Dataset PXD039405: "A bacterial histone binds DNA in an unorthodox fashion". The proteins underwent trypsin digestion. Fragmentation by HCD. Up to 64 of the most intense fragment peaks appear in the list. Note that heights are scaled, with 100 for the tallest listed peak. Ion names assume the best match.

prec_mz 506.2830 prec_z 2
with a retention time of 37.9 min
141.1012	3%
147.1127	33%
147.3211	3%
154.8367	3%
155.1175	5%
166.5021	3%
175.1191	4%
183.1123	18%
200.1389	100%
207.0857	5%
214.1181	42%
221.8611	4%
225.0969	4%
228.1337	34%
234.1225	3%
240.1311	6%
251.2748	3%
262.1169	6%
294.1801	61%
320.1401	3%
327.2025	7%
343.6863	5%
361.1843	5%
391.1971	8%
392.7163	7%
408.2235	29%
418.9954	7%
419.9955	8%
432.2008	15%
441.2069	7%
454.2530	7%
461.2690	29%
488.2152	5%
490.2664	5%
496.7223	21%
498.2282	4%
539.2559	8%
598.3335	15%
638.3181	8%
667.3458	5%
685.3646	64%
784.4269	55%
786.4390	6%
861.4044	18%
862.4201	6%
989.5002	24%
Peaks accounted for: [(147.1127, "y1 +K"), (461.2690, "y4 +SNI"), (598.3335, "y5 +H"), (685.3646, "y6 +S"), (784.4269, "y7 +V"), (392.7163, "y7++"), (228.1337, "b2 +NL"), (327.2025, "b3 +V"), (638.3181, "b6 +SHS"), (667.3458, "y6-H2O"), (200.1389, "a2"), (207.0857, "int SH-H2O"), (225.0969, "int SH")]
Best match: NLVSHSNIK
Conf.: 99%
Modified residues: none | Elemental formula: C43H74N14O14 | Cleavages seen: 6 of 8 | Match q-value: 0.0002 | From protein: Large ribosomal subunit protein bL28 (rpmB, A0A150WF15) | Location: 15-23 | Species: Bdellovibrio bacteriovorus | Measured neutral mass: 1010.551 Da